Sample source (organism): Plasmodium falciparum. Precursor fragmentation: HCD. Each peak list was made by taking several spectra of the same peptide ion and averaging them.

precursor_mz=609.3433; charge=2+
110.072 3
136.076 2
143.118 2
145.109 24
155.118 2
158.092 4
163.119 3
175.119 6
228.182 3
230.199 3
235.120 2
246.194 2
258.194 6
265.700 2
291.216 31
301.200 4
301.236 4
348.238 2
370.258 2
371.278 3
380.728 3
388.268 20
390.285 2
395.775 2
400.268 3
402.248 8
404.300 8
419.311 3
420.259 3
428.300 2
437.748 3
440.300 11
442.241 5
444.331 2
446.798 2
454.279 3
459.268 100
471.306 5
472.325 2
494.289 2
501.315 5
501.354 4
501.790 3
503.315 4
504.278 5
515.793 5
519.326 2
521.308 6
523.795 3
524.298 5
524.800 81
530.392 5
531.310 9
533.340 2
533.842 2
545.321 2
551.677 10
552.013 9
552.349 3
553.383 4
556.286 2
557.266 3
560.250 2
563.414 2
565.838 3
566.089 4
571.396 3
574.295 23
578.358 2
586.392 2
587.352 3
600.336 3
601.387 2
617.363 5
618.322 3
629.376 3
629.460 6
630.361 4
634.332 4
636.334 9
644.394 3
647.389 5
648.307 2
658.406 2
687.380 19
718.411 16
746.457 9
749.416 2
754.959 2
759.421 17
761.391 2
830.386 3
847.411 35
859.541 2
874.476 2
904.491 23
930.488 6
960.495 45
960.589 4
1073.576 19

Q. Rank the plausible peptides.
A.
#1 [iTRAQ4plex]-ILC[Carbamidomethyl]LDGGGIR: confident

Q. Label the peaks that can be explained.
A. [(145.109, "intact tag"), (158.092, "y1-NH3"), (175.119, "y1"), (230.199, "a1"), (258.194, "b1"), (371.278, "b2"), (402.248, "y4"), (442.241, "y5-NH3"), (459.268, "y5"), (503.315, "a3"), (531.310, "b3"), (556.286, "y6-H2O"), (557.266, "y6-NH3"), (574.295, "y6"), (600.336, "precursor-H2O²⁺"), (644.394, "b4"), (687.380, "y7"), (759.421, "b5"), (830.386, "y8-NH3"), (847.411, "y8"), (930.488, "b8"), (960.495, "y9")]

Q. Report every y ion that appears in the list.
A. y1, y4, y5, y6, y7, y8 and y9.

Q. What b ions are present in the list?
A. b1, b2, b3, b4, b5 and b8.

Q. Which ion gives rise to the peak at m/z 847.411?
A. The peak at m/z 847.411 is the ion y8, which here means the last 8 residues (CLDGGGIR), charge 1+.